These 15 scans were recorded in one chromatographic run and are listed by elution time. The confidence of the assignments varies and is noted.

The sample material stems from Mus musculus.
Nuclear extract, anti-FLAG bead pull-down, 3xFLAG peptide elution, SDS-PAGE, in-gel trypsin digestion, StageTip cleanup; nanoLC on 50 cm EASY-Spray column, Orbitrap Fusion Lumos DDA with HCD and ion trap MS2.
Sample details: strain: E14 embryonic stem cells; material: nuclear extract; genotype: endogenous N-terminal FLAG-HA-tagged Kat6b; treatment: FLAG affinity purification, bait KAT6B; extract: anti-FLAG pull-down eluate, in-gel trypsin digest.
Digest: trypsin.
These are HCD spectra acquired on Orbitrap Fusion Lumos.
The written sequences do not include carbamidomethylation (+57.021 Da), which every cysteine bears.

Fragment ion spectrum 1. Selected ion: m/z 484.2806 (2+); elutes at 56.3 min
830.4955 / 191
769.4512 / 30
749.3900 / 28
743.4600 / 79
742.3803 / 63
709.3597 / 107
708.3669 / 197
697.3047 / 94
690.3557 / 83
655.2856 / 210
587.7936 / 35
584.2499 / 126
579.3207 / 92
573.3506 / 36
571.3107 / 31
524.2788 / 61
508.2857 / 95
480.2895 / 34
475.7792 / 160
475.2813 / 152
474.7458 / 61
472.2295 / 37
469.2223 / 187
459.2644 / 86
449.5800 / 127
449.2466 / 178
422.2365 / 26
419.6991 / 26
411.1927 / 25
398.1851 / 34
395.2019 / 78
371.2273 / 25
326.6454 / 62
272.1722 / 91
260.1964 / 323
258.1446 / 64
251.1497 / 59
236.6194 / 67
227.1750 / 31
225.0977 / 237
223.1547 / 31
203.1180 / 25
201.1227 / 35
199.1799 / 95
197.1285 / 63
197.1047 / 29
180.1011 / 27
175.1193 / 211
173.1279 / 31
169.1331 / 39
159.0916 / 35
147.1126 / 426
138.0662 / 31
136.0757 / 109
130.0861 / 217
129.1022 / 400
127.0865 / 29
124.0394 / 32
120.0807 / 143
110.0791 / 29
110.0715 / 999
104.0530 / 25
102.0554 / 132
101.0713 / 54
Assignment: HSGLLAELK
Conf.: very high
Intensity explained: 60%
Neutral mass: 966.547 Da
Explained peaks:
- y1, 147.1126
- y2, 260.1964
- y5, 573.3506
- y7, 743.4600
- y8, 830.4955
- b2, 225.0977
- b4, 395.2019
- b5, 508.2857
- b6, 579.3207
- b7, 708.3669
- y1-H2O, 129.1022
- y1-NH3, 130.0861
- y3-H2O, 371.2273
- b7-H2O, 690.3557
- a2, 197.1047
- a5, 480.2895
- parent-H2O²⁺, 475.2813
- internal LL-CO, 199.1799
- internal LL, 227.1750
- internal SGL, 258.1446
- imm E, 102.0554
- imm H, 110.0715
- parent-H2O²⁺ M+1, 475.7792

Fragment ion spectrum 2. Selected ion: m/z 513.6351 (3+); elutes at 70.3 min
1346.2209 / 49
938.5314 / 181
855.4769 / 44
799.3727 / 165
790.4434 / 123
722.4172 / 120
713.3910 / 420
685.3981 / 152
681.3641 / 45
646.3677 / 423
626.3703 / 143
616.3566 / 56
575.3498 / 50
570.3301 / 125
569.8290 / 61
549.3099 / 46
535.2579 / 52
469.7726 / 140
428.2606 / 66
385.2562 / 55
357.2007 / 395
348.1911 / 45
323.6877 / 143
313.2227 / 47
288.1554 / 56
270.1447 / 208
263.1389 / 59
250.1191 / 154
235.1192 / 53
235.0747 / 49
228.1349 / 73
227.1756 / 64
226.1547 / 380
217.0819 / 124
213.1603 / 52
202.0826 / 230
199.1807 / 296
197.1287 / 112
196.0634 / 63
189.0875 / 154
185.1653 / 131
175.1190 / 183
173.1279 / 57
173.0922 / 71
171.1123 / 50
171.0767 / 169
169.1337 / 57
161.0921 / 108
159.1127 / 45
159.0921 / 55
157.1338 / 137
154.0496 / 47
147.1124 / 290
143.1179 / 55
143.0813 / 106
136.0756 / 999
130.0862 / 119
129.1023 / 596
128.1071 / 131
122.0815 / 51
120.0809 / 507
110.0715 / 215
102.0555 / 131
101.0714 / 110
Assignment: TSVISLPKPPTTAAR
Conf.: high
Intensity explained: 23%
Neutral mass: 1537.883 Da
Explained peaks:
- y1, 175.1190
- y7, 713.3910
- y7²⁺, 357.2007
- y9, 938.5314
- y9²⁺, 469.7726
- y11²⁺, 569.8290
- y12²⁺, 626.3703
- b2, 189.0875
- b3, 288.1554
- y7-H2O²⁺, 348.1911
- b2-H2O, 171.0767
- b3-H2O, 270.1447
- a2, 161.0921

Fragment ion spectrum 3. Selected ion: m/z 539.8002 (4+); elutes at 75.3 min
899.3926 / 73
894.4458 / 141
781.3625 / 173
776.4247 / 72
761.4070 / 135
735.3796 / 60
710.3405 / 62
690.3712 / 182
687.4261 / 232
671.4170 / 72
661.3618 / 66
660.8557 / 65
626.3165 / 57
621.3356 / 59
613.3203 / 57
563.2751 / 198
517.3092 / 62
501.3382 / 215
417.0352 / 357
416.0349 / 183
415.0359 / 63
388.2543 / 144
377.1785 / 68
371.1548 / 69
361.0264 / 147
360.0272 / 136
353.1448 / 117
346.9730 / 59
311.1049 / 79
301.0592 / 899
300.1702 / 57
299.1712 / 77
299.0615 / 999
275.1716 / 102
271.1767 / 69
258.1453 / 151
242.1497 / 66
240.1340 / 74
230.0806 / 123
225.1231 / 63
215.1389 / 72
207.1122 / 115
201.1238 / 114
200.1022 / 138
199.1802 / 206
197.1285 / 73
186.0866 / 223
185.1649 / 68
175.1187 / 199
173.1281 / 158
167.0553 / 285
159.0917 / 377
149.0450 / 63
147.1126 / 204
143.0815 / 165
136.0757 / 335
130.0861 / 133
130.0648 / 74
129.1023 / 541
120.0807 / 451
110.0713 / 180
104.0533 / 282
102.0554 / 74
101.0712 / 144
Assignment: EKKEEPSKPATLMWLIQK
Conf.: high
Intensity explained: 28%
Neutral mass: 2155.172 Da
Explained peaks:
- y1, 147.1126
- y2, 275.1716
- y3, 388.2543
- y4, 501.3382
- y5, 687.4261
- b2, 258.1453
- b11²⁺, 613.3203
- b13²⁺, 735.3796
- y1-H2O, 129.1023
- y1-NH3, 130.0861
- b2-H2O, 240.1340
- b5-H2O, 626.3165
- b12-H2O²⁺, 660.8557
- b12-NH3²⁺, 661.3618
- a1, 102.0554
- imm Q, 101.0712
- imm M, 104.0533
- imm W, 159.0917

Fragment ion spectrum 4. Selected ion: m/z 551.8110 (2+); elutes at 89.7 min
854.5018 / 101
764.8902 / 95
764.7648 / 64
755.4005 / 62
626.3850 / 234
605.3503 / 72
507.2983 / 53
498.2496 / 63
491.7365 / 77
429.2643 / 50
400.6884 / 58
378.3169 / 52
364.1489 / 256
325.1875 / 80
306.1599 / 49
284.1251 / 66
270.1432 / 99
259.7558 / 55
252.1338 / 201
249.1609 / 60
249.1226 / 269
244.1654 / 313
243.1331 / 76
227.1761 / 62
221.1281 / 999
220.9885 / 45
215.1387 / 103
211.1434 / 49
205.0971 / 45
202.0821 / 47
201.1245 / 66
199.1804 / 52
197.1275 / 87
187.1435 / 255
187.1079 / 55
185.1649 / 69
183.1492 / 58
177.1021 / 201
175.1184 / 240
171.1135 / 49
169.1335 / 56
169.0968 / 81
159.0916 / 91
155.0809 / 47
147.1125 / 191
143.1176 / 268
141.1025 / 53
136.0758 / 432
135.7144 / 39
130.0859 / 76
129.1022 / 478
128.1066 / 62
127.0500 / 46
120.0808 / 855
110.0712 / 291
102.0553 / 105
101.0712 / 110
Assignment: TFDLPATIPK
Conf.: very high
Intensity explained: 49%
Neutral mass: 1101.607 Da
Explained peaks:
- y1, 147.1125
- y2, 244.1654
- y6, 626.3850
- y8, 854.5018
- b2, 249.1226
- b3, 364.1489
- y1-H2O, 129.1022
- y1-NH3, 130.0859
- a2, 221.1281
- internal PAT-H2O, 252.1338
- internal PAT, 270.1432
- imm F, 120.0808

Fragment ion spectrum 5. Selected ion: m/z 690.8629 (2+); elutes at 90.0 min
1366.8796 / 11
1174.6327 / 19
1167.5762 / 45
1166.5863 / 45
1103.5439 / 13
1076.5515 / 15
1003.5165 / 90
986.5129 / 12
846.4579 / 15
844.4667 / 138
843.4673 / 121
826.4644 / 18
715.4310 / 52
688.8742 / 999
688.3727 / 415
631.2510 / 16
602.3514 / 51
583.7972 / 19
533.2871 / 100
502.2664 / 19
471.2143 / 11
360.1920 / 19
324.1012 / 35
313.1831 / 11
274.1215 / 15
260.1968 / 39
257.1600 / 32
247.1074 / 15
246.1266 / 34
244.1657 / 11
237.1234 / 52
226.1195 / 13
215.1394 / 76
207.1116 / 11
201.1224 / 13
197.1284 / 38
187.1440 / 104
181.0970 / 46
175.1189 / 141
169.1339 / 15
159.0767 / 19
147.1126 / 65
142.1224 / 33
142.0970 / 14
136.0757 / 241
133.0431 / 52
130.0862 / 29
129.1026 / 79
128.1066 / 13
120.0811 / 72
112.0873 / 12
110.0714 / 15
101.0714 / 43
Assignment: LTYCQINDIIK
Conf.: very high
Intensity explained: 30%
Neutral mass: 1379.711 Da
Explained peaks:
- y1, 147.1126
- y2, 260.1968
- y5, 602.3514
- y6, 715.4310
- y8, 1003.5165
- y8²⁺, 502.2664
- y9, 1166.5863
- y9²⁺, 583.7972
- b2, 215.1394
- y1-H2O, 129.1026
- y1-NH3, 130.0862
- y7-NH3, 826.4644
- b2-H2O, 197.1284
- b3-H2O, 360.1920
- a2, 187.1440
- imm Q, 101.0714
- imm C(cam), 133.0431
- imm Y, 136.0757

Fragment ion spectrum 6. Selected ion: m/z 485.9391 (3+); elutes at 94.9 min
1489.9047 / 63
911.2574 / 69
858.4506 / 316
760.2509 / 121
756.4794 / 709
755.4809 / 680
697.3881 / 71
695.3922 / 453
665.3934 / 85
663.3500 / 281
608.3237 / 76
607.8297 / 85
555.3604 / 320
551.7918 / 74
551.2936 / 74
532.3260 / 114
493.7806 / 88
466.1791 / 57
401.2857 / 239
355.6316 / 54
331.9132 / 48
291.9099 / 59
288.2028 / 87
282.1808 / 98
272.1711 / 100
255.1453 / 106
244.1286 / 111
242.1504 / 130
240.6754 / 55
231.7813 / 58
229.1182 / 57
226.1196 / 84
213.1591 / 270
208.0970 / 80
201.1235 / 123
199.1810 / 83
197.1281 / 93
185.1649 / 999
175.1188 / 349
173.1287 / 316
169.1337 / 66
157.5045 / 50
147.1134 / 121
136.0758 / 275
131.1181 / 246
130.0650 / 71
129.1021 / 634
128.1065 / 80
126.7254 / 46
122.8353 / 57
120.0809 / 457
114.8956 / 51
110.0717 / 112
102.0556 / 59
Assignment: LQLDKYYMLIR
Conf.: very high
Intensity explained: 27%
Neutral mass: 1454.795 Da
Explained peaks:
- y1, 175.1188
- y2, 288.2028
- y3, 401.2857
- y4, 532.3260
- y5, 695.3922
- y6, 858.4506
- y7²⁺, 493.7806
- y8²⁺, 551.2936
- y9²⁺, 607.8297
- b2, 242.1504
- y10-NH3²⁺, 663.3500
- imm Y, 136.0758
- y8²⁺ M+1, 551.7918

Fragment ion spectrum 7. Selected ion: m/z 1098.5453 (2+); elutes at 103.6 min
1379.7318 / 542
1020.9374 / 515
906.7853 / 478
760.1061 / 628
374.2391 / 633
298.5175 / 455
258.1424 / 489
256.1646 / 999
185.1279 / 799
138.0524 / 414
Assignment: ALALANSDSM(+15.99)YIENLEAVQK
Conf.: low
Neutral mass: 2195.076 Da
Explained peaks:
- y3, 374.2391
- b2, 185.1279
- b3, 256.1646
- y2-NH3, 258.1424

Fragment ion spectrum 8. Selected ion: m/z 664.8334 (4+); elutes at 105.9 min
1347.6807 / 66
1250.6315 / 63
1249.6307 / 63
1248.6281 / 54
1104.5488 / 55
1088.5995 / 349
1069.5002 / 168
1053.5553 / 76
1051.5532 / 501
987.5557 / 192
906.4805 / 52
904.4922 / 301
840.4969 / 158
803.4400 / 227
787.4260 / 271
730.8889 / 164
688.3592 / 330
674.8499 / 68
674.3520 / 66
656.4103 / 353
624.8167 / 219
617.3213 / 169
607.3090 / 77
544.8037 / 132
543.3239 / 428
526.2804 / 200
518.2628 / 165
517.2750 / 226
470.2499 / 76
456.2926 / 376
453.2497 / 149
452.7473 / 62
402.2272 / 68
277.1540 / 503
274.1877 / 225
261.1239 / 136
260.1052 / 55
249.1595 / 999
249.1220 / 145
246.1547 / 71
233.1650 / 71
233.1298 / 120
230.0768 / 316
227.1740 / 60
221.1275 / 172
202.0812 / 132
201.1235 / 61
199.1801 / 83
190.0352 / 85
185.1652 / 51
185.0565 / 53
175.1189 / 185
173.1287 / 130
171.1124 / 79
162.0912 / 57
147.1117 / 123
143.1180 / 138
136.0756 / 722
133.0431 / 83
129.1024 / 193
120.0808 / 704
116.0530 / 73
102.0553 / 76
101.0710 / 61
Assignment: NDSSVFTSSGTLIVCPASLIHHWK
Conf.: high
Intensity explained: 24%
Neutral mass: 2655.304 Da
Explained peaks:
- y1, 147.1117
- y3, 470.2499
- y4, 607.3090
- y9, 1088.5995
- y9²⁺, 544.8037
- y10, 1248.6281
- y10²⁺, 624.8167
- y11²⁺, 674.3520
- y12²⁺, 730.8889
- b2, 230.0768
- y1-H2O, 129.1024
- a2, 202.0812
- imm F, 120.0808
- imm C(cam), 133.0431
- y11²⁺ M+1, 674.8499
- y10 M+1, 1249.6307
- y10 M+2, 1250.6315

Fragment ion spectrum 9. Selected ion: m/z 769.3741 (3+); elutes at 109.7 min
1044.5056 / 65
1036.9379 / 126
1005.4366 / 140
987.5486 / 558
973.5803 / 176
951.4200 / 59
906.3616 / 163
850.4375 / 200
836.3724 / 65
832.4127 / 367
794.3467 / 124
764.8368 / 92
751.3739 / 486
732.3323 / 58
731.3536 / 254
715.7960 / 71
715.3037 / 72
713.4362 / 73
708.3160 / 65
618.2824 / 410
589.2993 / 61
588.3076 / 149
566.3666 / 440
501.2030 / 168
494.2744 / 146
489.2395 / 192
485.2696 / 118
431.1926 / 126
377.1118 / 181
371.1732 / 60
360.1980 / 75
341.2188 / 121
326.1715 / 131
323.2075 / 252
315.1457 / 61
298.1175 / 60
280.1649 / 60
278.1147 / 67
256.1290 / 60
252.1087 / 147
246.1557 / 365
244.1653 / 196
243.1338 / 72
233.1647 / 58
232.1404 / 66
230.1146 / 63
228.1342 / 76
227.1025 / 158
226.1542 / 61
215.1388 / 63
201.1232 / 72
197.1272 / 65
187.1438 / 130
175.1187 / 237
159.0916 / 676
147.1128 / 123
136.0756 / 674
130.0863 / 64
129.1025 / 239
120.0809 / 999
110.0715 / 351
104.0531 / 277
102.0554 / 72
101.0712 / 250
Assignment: CTDVPGEFVWQPGTLTQAATK
Conf.: high
Intensity explained: 33%
Neutral mass: 2305.100 Da
Explained peaks:
- y1, 147.1128
- y10, 987.5486
- y10²⁺, 494.2744
- b3, 377.1118
- b8, 906.3616
- b9, 1005.4366
- y1-H2O, 129.1025
- y1-NH3, 130.0863
- y10-H2O²⁺, 485.2696
- internal PGT, 256.1290
- internal PGEF, 431.1926
- imm Q, 101.0712
- imm E, 102.0554
- imm F, 120.0809
- imm W, 159.0916

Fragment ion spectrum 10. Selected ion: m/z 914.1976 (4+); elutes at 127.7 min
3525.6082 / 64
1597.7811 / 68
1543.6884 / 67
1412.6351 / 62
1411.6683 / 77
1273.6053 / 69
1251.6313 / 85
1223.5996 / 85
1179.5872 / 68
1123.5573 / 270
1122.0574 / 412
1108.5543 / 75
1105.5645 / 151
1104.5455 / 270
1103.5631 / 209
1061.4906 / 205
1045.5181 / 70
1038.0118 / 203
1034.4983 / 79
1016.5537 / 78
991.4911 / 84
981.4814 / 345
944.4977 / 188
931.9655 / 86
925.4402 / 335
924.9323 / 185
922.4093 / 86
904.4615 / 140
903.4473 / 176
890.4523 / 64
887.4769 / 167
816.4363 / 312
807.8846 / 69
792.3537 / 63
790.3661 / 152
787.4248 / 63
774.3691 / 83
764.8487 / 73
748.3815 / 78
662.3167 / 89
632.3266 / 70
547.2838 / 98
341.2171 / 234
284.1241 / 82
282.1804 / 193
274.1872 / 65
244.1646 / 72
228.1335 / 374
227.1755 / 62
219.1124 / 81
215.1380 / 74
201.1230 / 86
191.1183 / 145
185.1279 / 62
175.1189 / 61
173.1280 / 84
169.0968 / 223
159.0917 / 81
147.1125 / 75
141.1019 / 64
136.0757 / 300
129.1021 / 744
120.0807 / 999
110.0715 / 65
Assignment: AFKPETISSFTSDPALLSFAEYFCKPTVSMGPK
Conf.: high
Intensity explained: 61%
Neutral mass: 3652.761 Da
Explained peaks:
- y1, 147.1125
- y2, 244.1646
- y8, 816.4363
- y10, 1104.5455
- y11, 1251.6313
- y14²⁺, 807.8846
- y16²⁺, 924.9323
- y17²⁺, 981.4814
- y18²⁺, 1038.0118
- y20²⁺, 1122.0574
- y20³⁺, 748.3815
- y21²⁺, 1179.5872
- y23²⁺, 1273.6053
- b2, 219.1124
- b7, 787.4248
- b10, 1108.5543
- b13, 1411.6683
- y1-H2O, 129.1021
- a2, 191.1183
- internal PA-CO, 141.1019
- internal PA, 169.0968
- internal IS-CO, 173.1280
- internal AL, 185.1279
- internal IS, 201.1230
- internal TI, 215.1380
- internal LL, 227.1755
- internal PAL, 282.1804
- internal DPA, 284.1241
- imm F, 120.0807
- imm Y, 136.0757
- y16²⁺ M+1, 925.4402

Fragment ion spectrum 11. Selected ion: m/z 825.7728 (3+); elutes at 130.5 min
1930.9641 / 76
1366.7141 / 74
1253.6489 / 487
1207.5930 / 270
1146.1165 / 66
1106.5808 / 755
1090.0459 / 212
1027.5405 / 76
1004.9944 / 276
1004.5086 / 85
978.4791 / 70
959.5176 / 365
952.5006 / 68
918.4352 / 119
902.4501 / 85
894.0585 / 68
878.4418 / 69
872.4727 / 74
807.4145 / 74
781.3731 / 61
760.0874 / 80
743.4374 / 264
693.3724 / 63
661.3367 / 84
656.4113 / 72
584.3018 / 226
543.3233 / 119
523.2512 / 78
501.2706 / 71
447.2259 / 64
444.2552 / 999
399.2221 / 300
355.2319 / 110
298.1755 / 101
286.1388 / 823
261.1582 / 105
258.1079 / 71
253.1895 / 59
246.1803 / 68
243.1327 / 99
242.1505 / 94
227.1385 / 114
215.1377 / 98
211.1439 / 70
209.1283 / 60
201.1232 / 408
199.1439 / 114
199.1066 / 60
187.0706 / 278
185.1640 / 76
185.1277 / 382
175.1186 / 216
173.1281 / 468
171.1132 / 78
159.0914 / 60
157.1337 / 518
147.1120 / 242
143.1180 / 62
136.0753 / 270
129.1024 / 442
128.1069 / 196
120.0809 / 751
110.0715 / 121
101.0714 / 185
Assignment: AIIGLGFAFIQHPSLMFEQEVK
Conf.: high
Intensity explained: 29%
Neutral mass: 2474.297 Da
Explained peaks:
- y1, 147.1120
- y2, 246.1803
- y10, 1207.5930
- y15²⁺, 902.4501
- y17²⁺, 1004.5086
- b2, 185.1277
- b4, 355.2319
- b8, 743.4374
- y1-H2O, 129.1024
- a2, 157.1337
- internal PSL, 298.1755
- imm Q, 101.0714
- imm H, 110.0715
- imm F, 120.0809

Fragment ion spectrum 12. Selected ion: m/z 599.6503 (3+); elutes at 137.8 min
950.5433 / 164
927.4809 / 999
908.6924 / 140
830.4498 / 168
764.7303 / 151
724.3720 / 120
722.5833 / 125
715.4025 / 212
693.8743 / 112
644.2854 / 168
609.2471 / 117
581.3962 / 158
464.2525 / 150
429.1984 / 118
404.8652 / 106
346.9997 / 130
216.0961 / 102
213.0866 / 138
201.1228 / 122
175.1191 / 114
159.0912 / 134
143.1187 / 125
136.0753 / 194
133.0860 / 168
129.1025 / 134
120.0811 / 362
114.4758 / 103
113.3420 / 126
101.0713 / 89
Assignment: ADEITNLIPDIENALR
Conf.: high
Intensity explained: 38%
Neutral mass: 1795.929 Da
Explained peaks:
- y1, 175.1191
- y6, 715.4025
- y7, 830.4498
- y8, 927.4809
- y8²⁺, 464.2525
- b4, 429.1984
- b6, 644.2854

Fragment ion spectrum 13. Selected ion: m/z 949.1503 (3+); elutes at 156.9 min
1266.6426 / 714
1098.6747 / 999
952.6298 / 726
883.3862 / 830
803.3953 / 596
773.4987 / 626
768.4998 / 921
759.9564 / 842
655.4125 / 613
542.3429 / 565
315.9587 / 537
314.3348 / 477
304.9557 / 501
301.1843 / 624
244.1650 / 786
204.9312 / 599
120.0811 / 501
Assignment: LGLCEFPENDQFSNLEALLIQIGPK
Conf.: low
Neutral mass: 2844.429 Da
Explained peaks:
- y2, 244.1650
- y3, 301.1843
- y6, 655.4125
- y7, 768.4998
- y9, 952.6298
- imm F, 120.0811

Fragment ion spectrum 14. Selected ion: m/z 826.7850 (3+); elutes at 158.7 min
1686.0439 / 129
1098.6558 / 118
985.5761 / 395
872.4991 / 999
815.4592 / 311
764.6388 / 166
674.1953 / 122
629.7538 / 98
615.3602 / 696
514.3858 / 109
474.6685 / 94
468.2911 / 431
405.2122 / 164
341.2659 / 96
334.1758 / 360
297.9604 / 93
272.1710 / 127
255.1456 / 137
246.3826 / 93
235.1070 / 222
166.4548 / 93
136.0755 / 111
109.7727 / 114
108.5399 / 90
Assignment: YAVAVGTLCALSSSLIGSIFPVPR
Conf.: high
Intensity explained: 70%
Neutral mass: 2477.333 Da
Explained peaks:
- y2, 272.1710
- y4, 468.2911
- y5, 615.3602
- y8, 872.4991
- y9, 985.5761
- y10, 1098.6558
- b2, 235.1070
- b3, 334.1758
- b4, 405.2122
- y2-NH3, 255.1456
- imm Y, 136.0755

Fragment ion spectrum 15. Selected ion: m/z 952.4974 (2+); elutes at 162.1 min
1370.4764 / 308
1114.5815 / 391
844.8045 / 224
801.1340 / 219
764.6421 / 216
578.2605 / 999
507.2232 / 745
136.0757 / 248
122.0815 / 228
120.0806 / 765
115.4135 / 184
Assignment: (-17.03)-QTFFAVIGALLQSSGPER
Conf.: low
Neutral mass: 1902.980 Da
Explained peaks:
- y11, 1114.5815
- b4, 507.2232
- b5, 578.2605
- imm F, 120.0806